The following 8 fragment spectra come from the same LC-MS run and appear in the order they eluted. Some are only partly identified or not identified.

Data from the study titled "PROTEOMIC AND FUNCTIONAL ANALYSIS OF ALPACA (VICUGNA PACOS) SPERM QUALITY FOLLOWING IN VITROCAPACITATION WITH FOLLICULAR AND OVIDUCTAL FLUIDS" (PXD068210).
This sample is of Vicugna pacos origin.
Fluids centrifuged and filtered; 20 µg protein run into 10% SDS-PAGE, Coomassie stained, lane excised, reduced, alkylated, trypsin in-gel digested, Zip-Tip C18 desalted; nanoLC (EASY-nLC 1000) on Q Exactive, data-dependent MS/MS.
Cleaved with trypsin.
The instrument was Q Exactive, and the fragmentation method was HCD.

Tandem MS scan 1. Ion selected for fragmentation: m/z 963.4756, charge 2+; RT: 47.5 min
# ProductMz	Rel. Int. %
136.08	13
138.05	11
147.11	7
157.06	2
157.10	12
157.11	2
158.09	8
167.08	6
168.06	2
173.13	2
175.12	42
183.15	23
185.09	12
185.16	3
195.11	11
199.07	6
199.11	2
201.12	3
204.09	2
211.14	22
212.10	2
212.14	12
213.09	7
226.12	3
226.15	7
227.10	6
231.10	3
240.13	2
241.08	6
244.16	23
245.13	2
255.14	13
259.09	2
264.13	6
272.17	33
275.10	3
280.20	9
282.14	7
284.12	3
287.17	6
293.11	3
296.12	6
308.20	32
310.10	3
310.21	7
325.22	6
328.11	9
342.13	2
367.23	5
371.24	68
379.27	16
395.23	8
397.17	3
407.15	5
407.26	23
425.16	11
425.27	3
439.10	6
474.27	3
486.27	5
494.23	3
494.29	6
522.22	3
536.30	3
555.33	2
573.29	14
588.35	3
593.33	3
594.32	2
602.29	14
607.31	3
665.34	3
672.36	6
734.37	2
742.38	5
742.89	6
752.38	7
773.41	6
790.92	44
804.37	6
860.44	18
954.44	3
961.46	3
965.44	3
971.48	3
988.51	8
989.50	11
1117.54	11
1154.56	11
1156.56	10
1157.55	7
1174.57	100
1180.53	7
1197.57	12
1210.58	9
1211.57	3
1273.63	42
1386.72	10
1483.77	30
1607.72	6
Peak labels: 1174.57 y11 | 371.24 y3 | 790.92 y15(2+) | 175.12 y1 | 1273.63 y12 | 272.17 y2 | 308.20 internal-PPL | 1483.77 y14 | 407.26 internal-PPLV | 183.15 internal-PL-CO | 211.14 internal-PL | 860.44 y8 | 573.29 y5 | 255.14 y2-NH3 | 157.10 internal-VG | 185.09 internal-SP | 195.11 internal-PP | 425.16 b4-H2O | 1117.54 y10 | 1156.56 y11-H2O | 1386.72 y13 | 328.11 b3-H2O | 395.23 internal-SPPL | 988.51 y9 | 158.09 y1-NH3 | 282.14 internal-SPP | 310.21 internal-PLV | 1157.55 y11-NH3 | 752.38 b7 | 672.36 y6 | 264.13 internal-SPP-H2O | 773.41 y7 | 167.08 internal-SP-H2O | 241.08 b2-H2O | 742.89 y14(2+) M+1 | 742.38 y14(2+) | 367.23 internal-PLVG | 486.27 y4 | 231.10 a2 | 522.22 b5-H2O | 971.48 y9-NH3 | 201.12 internal-TV | 593.33 internal-PPLVGQ(+0.98) | 259.09 b2 | 157.11 y1-H2O | 734.37 b7-H2O | 173.13 internal-TV-CO
Best hit: EESPPLVGQ(+0.98)QSTVSDVPR
Estimated confidence: tentative
Also possible: EESPPLVGQQ(+0.98)STVSDVPR, speculative
Precursor neutral mass: 1924.937 Da

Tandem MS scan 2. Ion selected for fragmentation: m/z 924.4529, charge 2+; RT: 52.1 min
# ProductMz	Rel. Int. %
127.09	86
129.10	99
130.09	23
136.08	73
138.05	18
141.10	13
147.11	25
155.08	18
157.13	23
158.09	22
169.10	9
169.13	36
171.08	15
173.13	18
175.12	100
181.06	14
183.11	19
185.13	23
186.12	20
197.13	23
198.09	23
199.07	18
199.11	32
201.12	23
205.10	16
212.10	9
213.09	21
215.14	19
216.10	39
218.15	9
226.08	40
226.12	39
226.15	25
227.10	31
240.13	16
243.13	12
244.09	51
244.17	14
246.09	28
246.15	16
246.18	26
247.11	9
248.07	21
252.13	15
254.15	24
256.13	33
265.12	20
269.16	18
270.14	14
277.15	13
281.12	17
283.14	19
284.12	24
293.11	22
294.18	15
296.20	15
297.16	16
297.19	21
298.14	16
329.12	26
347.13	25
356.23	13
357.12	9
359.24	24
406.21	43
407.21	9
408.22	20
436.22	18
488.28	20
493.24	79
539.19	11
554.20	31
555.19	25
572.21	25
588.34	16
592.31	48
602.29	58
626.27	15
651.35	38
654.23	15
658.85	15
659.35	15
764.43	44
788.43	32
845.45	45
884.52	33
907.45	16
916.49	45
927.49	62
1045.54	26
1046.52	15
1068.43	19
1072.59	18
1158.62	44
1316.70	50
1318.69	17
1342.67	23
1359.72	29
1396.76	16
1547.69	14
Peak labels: 129.10 y1-H2O | 493.24 y4 | 244.09 b2 | 592.31 y5 | 916.49 y9 | 845.45 y8 | 1158.62 y11 | 406.21 y3 | 226.08 b2-H2O | 226.12 internal-AGP | 216.10 a2 | 788.43 y7 | 246.18 y2 | 1045.54 y10 | 347.13 a3 | 572.21 b5-H2O | 147.11 y1 | 254.15 internal-GPV | 130.09 y1-NH3 | 296.20 internal-PVV | 357.12 b3-H2O
Best hit: ENMNTVLEAGPVVSC(+57.02)VK selected as M+1
Estimated confidence: firm
Monoisotopic mass: 1845.8965 Da | Precursor neutral mass: 1846.891 Da (M+1 peak) | Order taken from the database: E1-N2, M3-V6, P11-V12

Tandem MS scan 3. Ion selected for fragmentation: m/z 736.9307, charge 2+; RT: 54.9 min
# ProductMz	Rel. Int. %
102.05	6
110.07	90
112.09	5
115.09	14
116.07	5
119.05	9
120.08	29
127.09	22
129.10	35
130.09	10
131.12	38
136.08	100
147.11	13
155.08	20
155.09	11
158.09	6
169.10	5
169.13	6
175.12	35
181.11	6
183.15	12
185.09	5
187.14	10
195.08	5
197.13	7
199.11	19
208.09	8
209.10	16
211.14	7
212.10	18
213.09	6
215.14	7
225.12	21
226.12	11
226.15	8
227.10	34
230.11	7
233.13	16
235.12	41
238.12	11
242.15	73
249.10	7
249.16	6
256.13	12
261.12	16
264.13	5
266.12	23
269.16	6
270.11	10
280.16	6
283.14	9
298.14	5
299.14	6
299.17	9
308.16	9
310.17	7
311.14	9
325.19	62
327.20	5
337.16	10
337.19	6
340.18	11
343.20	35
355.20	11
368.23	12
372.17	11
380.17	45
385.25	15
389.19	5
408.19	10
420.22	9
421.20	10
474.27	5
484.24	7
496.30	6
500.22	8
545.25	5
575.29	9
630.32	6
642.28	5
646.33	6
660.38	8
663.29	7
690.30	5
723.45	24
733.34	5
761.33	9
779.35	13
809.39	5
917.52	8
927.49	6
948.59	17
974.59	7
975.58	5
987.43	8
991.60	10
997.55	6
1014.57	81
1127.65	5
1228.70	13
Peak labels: 1014.57 y9 | 242.15 b2 | 325.19 b3-H2O | 175.12 y1 | 343.20 b3 | 120.08 F immonium | 225.12 b2-NH3 | 385.25 y3 | 1228.70 y11 | 368.23 y3-NH3 | 256.13 internal-PGT | 238.12 internal-PGT-H2O | 355.20 internal-PGTV | 660.38 y5 | 917.52 y8 | 158.09 y1-NH3 | 997.55 y9-NH3 | 630.32 internal-PGTVFQ | 1127.65 y10 | 112.09 R-NH3 immonium
Best hit: LQTLPGTVFQPLR selected as M+3
Estimated confidence: firm
Monoisotopic mass: 1468.8402 Da | Precursor neutral mass: 1471.847 Da (M+3 peak) | Order taken from the database: L1-Q2, G6-V8, F9-Q10, P11-L12

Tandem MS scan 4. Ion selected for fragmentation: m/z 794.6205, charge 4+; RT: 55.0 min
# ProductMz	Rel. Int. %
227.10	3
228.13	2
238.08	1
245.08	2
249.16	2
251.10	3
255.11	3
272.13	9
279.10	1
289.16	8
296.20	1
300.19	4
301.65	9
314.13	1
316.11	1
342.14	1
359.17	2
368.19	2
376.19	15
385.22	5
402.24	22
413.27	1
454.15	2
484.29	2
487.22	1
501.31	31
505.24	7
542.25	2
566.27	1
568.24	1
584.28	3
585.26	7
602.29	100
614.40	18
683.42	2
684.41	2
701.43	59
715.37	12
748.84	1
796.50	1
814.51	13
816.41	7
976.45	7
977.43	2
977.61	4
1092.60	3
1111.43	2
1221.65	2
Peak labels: 701.43 y6 | 501.31 y4 | 402.24 y3 | 614.40 y5 | 814.51 y7 | 272.13 y2-NH3 | 289.16 y2 | 585.26 internal-PESN(+0.98)R | 385.22 y3-NH3 | 300.19 internal-SLV | 1092.60 y9 | 251.10 internal-DY-CO | 227.10 internal-PE | 684.41 y6-NH3 | 484.29 y4-NH3 | 359.17 internal-SN(+0.98)R | 683.42 y6-H2O | 245.08 internal-ED | 228.13 internal-LN | 1221.65 y10 | 279.10 internal-DY | 314.13 internal-PES | 796.50 y7-H2O | 316.11 internal-AED | 413.27 internal-LSLV
Best hit: VGTKC(+57.02)C(+57.02)TLPESN(+0.98)RMSC(+57.02)AEDYLSLVLNR selected as M+1
Estimated confidence: good
Also possible: VGTKC(+57.02)C(+57.02)TLPESNRMSC(+57.02)AEDYLSLVLNR selected as M+2, speculative
Monoisotopic mass: 3173.4614 Da | Precursor neutral mass: 3174.453 Da (M+1 peak) | Order taken from the database: V1-A17, D19-Y20, N26-R27

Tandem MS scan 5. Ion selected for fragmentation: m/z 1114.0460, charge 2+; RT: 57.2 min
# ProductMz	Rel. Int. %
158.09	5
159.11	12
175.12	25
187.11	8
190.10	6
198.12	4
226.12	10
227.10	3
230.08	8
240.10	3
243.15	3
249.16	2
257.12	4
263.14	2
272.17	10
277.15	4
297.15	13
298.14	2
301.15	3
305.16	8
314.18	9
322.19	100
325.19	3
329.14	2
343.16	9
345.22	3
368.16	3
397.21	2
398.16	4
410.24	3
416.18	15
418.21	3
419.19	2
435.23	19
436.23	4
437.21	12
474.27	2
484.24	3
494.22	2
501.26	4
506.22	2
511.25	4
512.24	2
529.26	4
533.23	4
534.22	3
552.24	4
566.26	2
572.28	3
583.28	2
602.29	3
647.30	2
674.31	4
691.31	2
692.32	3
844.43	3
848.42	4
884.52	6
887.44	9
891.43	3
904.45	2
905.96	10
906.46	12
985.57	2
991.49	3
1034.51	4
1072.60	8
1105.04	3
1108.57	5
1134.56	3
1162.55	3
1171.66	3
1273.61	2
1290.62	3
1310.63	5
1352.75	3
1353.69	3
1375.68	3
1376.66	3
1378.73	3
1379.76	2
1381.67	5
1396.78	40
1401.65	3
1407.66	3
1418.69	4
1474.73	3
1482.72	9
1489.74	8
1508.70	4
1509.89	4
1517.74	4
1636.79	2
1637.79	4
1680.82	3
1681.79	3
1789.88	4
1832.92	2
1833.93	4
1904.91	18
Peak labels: 322.19 y2 | 175.12 y1 | 1904.91 b16 | 416.18 b4 | 906.46 y14(2+) M+1 | 437.21 y3 | 159.11 a2 | 905.96 y14(2+) | 343.16 internal-NDL | 887.44 y7-NH3 | 305.16 y2-NH3 | 187.11 b2 | 230.08 internal-ND | 158.09 y1-NH3 | 1517.74 y12-NH3 | 1789.88 b15 | 511.25 b5-H2O | 529.26 b5 | 1034.51 y8-NH3 | 398.16 b4-H2O | 257.12 internal-QQ | 552.24 y4 | 277.15 internal-LY | 501.26 a5 | 674.31 b6-H2O | 1680.82 y13-NH3 | 1162.55 y9-NH3 | 692.32 b6 | 1105.04 p-NH3(2+) | 1290.62 y10-NH3 | 301.15 b3 | 583.28 internal-PVRDD | 249.16 internal-LY-CO | 904.45 y7 | 263.14 internal-YV | 506.22 internal-NDLY | 691.31 y5-NH3 | 329.14 internal-VND
Best hit: SVNDLYVQQQFPVRDDFR selected as M+1
Estimated confidence: firm
Monoisotopic mass: 2225.0865 Da | Precursor neutral mass: 2226.077 Da (M+1 peak) | Order taken from the database: S1-V2, V7-F11, P12-R14

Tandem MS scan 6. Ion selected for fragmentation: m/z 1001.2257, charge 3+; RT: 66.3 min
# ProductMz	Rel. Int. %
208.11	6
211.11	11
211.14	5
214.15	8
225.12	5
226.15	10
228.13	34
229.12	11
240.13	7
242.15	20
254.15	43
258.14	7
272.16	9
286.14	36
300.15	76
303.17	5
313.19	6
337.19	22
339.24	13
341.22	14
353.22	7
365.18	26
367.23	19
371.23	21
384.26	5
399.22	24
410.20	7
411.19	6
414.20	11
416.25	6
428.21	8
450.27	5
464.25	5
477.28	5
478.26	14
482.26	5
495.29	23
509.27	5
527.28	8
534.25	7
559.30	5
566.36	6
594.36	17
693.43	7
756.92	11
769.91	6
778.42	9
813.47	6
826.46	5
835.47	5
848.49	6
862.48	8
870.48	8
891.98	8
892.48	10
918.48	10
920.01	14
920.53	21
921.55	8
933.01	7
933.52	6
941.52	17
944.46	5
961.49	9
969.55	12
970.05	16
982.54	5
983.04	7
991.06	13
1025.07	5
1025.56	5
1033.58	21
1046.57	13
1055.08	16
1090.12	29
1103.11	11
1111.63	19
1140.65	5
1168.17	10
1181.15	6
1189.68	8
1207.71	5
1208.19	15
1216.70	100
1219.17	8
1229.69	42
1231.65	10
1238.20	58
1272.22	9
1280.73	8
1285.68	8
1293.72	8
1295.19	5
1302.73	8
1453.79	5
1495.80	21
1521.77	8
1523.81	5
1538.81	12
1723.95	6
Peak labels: 300.15 b3 | 1238.20 y22(2+) | 254.15 internal-PGV | 1229.69 y22-NH3(2+) | 286.14 internal-GEV | 399.22 b4 | 495.29 internal-PGVLQ | 371.23 a4 | 1111.63 y19(2+) | 367.23 internal-PGVL | 941.52 y16(2+) | 594.36 internal-PGVLQV | 1055.08 y18(2+) | 341.22 internal-VLQ | 1046.57 y18-NH3(2+) | 991.06 y17(2+) | 1538.81 y13-NH3 | 414.20 internal-GEVQ | 1103.11 y19-NH3(2+) | 892.48 y15(2+) M+1 | 961.49 y8 | 272.16 a3 | 778.42 y13(2+) | 1189.68 y21(2+) | 1293.72 y23-NH3(2+) | 891.98 y15(2+) | 527.28 b5 | 983.04 y17-NH3(2+) M+1 | 933.01 y16-NH3(2+) | 313.19 internal-VVN | 769.91 y13-NH3(2+) | 1181.15 y21-NH3(2+) | 944.46 y8-NH3 | 559.30 y9(2+) | 982.54 y17-NH3(2+) | 509.27 b5-H2O | 826.46 y14-NH3(2+)
Best hit: IGEVQPGVLQVVNLPIVERPVC(+57.02)K(+43.01)ASTR
Estimated confidence: speculative
Precursor neutral mass: 3000.655 Da

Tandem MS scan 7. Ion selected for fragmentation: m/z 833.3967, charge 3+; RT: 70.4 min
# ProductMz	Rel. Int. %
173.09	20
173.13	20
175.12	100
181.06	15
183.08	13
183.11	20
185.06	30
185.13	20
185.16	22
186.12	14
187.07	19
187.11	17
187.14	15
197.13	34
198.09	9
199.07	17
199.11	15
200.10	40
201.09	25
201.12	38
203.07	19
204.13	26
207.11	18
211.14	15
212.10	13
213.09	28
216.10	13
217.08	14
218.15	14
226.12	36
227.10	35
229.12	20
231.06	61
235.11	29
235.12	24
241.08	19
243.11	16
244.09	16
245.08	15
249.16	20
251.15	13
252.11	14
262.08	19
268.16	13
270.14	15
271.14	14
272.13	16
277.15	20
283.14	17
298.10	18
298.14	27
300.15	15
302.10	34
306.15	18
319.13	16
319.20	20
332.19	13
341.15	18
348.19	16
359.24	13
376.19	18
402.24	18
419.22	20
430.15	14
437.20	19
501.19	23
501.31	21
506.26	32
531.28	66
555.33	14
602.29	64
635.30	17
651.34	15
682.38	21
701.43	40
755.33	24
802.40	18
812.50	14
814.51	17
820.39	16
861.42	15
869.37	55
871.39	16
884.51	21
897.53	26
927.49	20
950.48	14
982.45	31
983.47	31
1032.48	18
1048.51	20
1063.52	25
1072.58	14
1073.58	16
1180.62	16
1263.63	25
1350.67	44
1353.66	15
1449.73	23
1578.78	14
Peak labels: 531.28 y5 | 231.06 b2 | 1350.67 y12 | 201.12 y2-NH3 | 302.10 b3 | 1063.52 y9 | 1263.63 y11 | 1449.73 y13 | 501.19 b5 | 319.20 y3 | 203.07 a2 | 306.15 internal-YAA | 1032.48 b19(2+) | 802.40 y7 | 272.13 internal-AAE | 348.19 internal-ALY | 300.15 internal-AEV | 218.15 y2 | 430.15 b4 | 271.14 internal-AQA | 1578.78 y14
Best hit: DDAQALYAAEVSSINFRDPDTAK selected as M+1
Estimated confidence: firm
Monoisotopic mass: 2496.1769 Da | Precursor neutral mass: 2497.168 Da (M+1 peak) | Order taken from the database: L6-A9, S13-I14, N15-F16, R17-D18, A22-K23

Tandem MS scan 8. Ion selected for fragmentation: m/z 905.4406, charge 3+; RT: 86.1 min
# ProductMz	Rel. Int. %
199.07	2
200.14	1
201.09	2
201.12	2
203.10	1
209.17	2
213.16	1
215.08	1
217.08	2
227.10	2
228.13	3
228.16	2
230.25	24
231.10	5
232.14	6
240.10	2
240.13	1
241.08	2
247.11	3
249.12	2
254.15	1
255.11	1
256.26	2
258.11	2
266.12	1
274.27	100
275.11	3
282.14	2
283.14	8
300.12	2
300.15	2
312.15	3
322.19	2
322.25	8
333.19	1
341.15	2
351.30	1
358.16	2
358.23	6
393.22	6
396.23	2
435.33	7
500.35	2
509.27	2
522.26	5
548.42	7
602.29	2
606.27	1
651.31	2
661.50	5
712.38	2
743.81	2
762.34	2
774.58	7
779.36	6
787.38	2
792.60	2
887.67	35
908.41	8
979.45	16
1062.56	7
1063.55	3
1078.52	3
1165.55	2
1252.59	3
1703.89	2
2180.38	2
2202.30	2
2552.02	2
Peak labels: 979.45 y8 | 908.41 y7 | 779.36 y6 | 393.22 y3 | 522.26 y4 | 1078.52 y9 | 1252.59 y11 | 322.19 y2 | 1165.55 y10 | 762.34 y6-NH3 | 282.14 b3-NH3 | 651.31 y5 | 509.27 b5-NH3
Best hit: GQLNLEDITFVTESSVAEQEEAFR selected as M+2
Estimated confidence: good
Also possible: GQ(+0.98)LNLEDITFVTESSVAEQEEAFR selected as M+1, speculative
Monoisotopic mass: 2711.2926 Da | Precursor neutral mass: 2713.300 Da (M+2 peak) | Order taken from the database: G1-E13, F23-R24